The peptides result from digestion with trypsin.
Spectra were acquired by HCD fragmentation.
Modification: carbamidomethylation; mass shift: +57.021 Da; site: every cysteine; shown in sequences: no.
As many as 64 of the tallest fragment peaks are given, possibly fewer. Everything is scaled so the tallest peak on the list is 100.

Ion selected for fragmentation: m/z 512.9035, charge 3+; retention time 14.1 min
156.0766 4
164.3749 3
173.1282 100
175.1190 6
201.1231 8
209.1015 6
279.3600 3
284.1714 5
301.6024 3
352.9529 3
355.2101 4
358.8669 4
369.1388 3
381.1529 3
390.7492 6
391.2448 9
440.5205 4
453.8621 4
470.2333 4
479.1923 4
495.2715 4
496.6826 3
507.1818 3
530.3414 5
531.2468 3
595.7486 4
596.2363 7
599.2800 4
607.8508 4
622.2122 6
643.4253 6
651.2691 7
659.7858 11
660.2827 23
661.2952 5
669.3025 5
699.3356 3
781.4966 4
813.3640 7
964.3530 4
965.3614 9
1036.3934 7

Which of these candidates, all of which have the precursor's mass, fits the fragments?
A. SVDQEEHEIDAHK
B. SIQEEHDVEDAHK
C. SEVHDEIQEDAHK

B, i.e. SIQEEHDVEDAHK.

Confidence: 99%
Fragment ions:
| m/z | ion |
|---|---|
| 173.1282 | a2+ |
| 201.1231 | b2+ |
| 209.1015 | internal-AH |
| 284.1714 | y2+ |
| 355.2101 | y3+ |
| 470.2333 | y4+ |
| 595.7486 | y10-H2O++ |
| 599.2800 | y5+ |
| 659.7858 | y11-H2O++ |
| 660.2827 | y11-NH3++ |
| 813.3640 | y7+ |